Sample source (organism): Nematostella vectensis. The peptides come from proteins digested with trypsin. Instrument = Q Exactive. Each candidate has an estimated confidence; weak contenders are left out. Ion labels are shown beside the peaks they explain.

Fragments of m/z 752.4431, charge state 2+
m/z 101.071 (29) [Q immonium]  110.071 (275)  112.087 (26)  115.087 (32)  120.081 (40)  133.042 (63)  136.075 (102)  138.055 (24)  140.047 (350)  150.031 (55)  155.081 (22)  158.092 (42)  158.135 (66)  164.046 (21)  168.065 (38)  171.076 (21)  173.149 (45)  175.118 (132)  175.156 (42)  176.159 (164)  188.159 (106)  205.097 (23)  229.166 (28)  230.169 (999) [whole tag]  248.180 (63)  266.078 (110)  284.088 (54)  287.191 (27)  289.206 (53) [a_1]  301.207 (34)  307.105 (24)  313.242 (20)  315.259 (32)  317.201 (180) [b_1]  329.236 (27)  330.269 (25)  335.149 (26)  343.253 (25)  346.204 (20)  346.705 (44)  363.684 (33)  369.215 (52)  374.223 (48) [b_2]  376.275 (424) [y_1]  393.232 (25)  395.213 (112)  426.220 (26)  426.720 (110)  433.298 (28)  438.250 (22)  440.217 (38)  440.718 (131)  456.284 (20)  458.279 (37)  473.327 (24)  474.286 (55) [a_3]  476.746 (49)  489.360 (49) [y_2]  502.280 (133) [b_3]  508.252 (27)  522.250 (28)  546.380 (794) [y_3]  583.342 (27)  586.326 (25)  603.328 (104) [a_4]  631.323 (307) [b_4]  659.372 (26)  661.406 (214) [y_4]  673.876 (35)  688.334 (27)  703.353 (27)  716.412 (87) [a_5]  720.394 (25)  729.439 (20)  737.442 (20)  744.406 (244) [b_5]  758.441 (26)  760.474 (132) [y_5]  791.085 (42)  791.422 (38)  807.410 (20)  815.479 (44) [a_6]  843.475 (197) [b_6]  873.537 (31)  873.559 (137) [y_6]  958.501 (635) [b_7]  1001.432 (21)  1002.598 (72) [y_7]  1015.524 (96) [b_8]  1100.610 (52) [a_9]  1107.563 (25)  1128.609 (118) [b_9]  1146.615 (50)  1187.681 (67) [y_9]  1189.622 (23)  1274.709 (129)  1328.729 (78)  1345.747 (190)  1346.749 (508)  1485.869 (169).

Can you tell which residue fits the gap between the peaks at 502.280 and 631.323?
That is a gap of 129.043, so it matches glutamate (E) (residue mass 129.043).

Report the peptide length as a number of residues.
A total of 10 residues.

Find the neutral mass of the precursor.
Computed: 1502.872 Da. Method: (m/z − 1.00728) × 2.

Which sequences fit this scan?
(tmt)-SGQELVDGLK(tmt) (very strong, 99%)